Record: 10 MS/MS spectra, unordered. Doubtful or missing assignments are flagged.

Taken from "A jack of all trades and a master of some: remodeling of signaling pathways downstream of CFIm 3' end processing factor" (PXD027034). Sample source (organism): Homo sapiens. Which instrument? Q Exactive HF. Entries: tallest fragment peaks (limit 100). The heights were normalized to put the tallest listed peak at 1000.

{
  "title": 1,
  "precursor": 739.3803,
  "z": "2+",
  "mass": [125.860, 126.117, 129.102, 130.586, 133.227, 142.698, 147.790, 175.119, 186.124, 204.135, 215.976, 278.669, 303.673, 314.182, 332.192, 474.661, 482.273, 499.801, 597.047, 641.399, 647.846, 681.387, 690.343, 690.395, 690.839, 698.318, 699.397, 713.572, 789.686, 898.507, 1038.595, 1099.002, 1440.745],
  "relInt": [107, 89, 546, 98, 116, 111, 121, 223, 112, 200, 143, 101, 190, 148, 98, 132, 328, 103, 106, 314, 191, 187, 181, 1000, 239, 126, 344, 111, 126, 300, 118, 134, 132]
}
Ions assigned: -
Call: no confident match

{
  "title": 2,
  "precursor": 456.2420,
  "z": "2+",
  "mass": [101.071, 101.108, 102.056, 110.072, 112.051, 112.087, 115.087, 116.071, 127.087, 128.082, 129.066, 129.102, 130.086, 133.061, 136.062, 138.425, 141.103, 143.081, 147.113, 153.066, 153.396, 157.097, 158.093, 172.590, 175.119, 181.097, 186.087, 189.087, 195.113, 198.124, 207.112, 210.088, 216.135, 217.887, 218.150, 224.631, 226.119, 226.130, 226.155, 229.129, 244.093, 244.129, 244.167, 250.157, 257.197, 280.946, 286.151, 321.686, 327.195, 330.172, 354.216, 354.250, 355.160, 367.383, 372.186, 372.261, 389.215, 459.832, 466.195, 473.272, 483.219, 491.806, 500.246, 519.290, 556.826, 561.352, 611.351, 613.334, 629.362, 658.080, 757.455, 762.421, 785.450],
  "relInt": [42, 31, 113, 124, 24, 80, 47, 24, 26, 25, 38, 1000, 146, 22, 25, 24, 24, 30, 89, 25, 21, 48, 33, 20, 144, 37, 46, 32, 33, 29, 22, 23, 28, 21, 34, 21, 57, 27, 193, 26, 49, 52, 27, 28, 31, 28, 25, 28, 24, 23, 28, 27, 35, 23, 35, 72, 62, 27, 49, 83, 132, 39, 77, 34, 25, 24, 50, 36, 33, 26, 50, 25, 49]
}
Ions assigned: -
Call: not identified

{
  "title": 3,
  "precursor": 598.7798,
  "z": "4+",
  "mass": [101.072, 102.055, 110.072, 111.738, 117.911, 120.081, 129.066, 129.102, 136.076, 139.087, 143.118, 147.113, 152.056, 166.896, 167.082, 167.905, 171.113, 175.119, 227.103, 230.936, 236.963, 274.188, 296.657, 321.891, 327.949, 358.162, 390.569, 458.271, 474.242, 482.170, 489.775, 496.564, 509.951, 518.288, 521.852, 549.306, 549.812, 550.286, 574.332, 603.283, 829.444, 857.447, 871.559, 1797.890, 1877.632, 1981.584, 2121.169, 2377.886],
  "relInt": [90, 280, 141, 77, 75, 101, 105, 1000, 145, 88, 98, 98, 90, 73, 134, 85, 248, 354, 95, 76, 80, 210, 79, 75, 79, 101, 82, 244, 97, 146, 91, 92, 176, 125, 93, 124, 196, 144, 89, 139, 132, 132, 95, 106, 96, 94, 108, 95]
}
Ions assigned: -
Call: no reliable match

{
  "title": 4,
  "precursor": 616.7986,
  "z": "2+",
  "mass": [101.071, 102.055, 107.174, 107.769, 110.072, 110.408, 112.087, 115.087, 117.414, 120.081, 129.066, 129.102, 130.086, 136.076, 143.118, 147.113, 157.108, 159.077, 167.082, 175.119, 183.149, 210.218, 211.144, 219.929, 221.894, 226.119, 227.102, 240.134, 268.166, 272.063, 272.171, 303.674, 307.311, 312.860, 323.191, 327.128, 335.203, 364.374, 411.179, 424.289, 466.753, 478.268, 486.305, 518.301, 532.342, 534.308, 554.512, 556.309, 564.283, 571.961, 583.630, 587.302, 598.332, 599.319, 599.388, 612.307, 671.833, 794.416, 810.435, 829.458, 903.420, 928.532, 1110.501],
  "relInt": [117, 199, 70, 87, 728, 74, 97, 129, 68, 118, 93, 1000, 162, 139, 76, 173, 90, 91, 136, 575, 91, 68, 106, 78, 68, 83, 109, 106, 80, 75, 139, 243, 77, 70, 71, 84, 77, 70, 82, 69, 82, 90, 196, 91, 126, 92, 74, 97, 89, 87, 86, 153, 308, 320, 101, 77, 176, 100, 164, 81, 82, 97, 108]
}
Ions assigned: -
Call: no reliable match

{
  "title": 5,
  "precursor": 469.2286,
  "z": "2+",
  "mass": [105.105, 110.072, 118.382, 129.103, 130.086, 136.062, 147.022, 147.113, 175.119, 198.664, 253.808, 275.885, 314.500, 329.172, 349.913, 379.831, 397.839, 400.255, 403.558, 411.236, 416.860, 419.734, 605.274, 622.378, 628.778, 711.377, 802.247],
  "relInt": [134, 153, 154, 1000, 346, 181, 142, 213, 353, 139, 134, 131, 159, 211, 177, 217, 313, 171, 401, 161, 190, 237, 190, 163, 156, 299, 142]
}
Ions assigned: -
Call: unidentified

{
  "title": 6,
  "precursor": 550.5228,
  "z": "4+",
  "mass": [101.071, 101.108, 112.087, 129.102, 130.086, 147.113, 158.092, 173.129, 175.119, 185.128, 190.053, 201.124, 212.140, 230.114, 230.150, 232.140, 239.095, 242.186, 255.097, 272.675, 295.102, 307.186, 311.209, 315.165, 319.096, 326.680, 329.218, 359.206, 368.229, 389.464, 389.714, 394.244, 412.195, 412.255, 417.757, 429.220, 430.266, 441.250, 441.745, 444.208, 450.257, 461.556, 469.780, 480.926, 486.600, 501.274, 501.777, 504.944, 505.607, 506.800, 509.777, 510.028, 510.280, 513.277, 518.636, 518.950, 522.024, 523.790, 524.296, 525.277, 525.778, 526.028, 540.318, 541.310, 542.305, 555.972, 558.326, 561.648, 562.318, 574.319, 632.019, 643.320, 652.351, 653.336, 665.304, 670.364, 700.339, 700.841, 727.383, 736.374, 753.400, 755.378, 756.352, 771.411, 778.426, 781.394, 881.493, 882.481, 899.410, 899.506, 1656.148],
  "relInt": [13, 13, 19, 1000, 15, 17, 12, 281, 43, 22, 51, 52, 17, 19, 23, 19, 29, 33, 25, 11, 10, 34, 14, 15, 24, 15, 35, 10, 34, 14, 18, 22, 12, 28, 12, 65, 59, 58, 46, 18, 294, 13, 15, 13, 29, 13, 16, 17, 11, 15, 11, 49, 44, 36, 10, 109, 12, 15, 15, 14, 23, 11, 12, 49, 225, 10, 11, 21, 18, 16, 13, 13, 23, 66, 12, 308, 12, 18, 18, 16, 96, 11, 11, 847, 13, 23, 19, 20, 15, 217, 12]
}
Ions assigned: -
Call: no peptide assigned

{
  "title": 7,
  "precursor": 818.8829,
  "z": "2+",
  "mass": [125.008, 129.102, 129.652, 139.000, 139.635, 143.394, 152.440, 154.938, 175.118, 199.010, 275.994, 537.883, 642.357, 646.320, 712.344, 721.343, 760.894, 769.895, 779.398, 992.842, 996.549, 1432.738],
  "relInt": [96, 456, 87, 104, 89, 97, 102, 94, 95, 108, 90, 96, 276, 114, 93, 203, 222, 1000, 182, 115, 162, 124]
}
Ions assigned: -
Call: not identified

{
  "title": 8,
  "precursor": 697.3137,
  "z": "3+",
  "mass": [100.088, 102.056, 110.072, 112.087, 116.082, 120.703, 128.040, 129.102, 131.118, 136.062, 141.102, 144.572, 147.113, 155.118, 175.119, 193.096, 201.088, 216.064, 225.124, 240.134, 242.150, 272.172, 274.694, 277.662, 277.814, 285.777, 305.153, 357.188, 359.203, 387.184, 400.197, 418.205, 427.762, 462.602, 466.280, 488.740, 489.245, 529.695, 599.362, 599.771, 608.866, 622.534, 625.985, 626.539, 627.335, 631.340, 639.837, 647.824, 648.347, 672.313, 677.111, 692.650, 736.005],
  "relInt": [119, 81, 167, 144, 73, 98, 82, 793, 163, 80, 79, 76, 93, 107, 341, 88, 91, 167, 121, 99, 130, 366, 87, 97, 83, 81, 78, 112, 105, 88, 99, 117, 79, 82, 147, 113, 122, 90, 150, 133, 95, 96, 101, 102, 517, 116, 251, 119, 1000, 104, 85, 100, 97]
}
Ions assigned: -
Call: unknown

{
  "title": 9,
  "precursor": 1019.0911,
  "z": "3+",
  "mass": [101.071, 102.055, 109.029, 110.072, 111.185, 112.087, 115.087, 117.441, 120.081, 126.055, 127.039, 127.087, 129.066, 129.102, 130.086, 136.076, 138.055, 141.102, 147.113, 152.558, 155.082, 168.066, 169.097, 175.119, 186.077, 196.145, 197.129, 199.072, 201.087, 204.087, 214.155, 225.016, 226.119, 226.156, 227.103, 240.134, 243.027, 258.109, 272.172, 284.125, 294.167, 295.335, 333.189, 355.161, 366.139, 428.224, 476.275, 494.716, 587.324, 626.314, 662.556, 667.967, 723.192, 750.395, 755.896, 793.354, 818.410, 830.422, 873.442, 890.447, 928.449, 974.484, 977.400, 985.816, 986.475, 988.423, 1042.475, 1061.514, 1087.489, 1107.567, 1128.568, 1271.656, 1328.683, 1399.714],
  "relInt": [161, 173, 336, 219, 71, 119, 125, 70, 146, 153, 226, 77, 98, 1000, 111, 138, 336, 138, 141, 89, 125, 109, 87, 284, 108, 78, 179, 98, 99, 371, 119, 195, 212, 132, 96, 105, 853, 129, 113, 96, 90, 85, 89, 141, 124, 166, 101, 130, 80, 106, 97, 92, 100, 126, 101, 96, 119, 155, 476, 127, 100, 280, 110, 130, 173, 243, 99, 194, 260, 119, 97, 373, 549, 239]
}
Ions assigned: -
Call: no confident match

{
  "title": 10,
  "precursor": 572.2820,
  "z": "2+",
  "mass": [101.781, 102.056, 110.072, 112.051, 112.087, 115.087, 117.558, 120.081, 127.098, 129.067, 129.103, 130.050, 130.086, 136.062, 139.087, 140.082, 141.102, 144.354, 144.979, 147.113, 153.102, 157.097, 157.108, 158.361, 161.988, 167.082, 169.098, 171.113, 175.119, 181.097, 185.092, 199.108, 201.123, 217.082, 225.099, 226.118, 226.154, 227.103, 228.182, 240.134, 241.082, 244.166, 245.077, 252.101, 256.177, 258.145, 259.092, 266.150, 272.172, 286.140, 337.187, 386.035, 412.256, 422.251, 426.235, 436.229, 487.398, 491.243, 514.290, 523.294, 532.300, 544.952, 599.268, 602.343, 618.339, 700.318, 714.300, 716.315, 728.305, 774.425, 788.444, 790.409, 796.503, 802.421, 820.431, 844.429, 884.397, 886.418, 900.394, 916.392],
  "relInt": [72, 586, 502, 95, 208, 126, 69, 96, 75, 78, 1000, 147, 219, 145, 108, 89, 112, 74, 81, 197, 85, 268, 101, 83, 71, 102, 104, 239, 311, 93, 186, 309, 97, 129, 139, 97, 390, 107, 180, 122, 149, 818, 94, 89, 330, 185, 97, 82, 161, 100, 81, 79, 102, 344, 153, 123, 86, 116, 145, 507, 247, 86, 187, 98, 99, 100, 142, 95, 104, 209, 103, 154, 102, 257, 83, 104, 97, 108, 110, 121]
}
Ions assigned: -
Call: none found